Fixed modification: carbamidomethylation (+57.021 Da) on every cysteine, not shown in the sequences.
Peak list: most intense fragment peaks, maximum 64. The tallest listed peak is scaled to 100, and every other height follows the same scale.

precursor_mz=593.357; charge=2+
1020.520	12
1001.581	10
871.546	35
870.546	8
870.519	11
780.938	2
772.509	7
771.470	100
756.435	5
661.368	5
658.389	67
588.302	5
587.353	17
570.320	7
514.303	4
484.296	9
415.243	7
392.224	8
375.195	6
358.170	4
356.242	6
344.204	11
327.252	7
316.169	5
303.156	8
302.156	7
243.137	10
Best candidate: LAMVLAVLEAR (confidence 99%)
Modified residues: none
Explained intensity: 62%
Bonds covered: 6 of 10
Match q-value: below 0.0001
From protein: DNA repair protein RadA (radA, A0A0H3C7A4)
Protein positions: 333-343
Peak labels: 302.156 (internal AMV); 316.169 (b3); 358.170 (y3-NH3); 375.195 (y3); 415.243 (b4); 570.320 (y5-NH3); 587.353 (y5); 658.389 (y6); 771.470 (y7); 870.546 (y8); 1001.581 (y9)

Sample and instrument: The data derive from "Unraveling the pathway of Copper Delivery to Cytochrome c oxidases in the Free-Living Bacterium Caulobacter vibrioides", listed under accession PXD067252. The sample comes from Caulobacter vibrioides NA1000. The enzyme used for digestion was trypsin. Mass spectrometer: timsTOF Pro.